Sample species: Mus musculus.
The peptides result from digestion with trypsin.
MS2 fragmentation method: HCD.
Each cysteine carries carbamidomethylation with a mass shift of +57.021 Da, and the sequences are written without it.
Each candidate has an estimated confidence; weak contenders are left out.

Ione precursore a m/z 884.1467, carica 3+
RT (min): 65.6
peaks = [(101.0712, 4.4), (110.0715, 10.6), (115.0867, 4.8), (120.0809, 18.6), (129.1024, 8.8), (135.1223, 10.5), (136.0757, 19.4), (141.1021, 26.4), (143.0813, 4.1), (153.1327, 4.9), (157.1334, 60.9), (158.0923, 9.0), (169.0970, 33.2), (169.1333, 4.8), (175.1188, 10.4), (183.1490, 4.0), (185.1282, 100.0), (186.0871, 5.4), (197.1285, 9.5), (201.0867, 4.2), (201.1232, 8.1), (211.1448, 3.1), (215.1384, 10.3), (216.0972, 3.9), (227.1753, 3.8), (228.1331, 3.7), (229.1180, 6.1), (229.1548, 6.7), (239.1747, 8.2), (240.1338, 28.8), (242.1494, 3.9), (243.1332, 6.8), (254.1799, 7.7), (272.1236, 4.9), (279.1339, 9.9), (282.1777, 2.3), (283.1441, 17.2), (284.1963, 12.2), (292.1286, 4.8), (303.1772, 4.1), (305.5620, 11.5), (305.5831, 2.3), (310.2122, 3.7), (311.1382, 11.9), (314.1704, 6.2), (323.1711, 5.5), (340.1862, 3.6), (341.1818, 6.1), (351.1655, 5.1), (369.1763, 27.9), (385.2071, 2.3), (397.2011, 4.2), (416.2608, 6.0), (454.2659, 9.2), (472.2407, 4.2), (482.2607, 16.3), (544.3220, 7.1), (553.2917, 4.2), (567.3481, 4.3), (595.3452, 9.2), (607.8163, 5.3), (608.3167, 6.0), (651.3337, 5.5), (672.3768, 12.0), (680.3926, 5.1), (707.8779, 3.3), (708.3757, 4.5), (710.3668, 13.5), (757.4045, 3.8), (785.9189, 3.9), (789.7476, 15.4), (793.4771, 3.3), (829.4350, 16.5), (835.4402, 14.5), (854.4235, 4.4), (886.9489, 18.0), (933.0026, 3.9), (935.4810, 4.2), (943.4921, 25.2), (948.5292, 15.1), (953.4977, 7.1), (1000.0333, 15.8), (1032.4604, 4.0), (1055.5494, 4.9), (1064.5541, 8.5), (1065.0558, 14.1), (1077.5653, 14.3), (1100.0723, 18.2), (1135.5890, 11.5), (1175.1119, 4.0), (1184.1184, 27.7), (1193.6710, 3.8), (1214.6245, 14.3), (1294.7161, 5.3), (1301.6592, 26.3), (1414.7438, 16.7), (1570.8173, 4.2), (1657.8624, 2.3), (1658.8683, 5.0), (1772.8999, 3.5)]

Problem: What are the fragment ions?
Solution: 101.0712 [imm. Q], 110.0715 [imm. H], 115.0867 [internal-AA-CO], 136.0757 [imm. Y], 141.1021 [internal-PA-CO], 143.0813 [internal-AA], 157.1334 [a2], 158.0923 [y1-NH3], 169.0970 [internal-PA], 169.1333 [internal-VP-CO], 175.1188 [y1], 185.1282 [b2], 197.1285 [internal-VP], 201.0867 [internal-AE], 201.1232 [internal-IS], 215.1384 [internal-EL-CO], 227.1753 [internal-LL], 229.1180 [internal-LD], 240.1338 [internal-PAA], 242.1494 [internal-QL], 243.1332 [internal-EL], 272.1236 [internal-AAE], 284.1963 [b3], 292.1286 [internal-YQ], 303.1772 [y2], 310.2122 [internal-LVP], 314.1704 [internal-AEL], 369.1763 [internal-PAAE], 385.2071 [internal-AAEL], 416.2608 [y3], 482.2607 [internal-PAAEL], 544.3220 [y4], 595.3452 [internal-PAAELL], 607.8163 [y9++], 608.3167 [y9++ isotope], 651.3337 [y10++], 672.3768 [y5], 707.8779 [y11++], 708.3757 [y11++ isotope], 757.4045 [y12++], 785.9189 [y13++], 789.7476 [y21+++], 829.4350 [y14++], 835.4402 [y6], 886.9489 [y15++], 943.4921 [y16++], 948.5292 [y7], 1000.0333 [y17++], 1055.5494 [y18-H2O++], 1064.5541 [y18++], 1065.0558 [y18++ isotope], 1077.5653 [y8], 1100.0723 [y19++], 1135.5890 [y20++], 1175.1119 [y21-H2O++], 1184.1184 [y21++], 1214.6245 [y9], 1301.6592 [y10], 1414.7438 [y11], 1657.8624 [y14], 1772.8999 [y15]

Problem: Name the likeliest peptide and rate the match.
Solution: ALVPAAELLDSGVISHELYQQLQR (confidence 0.99)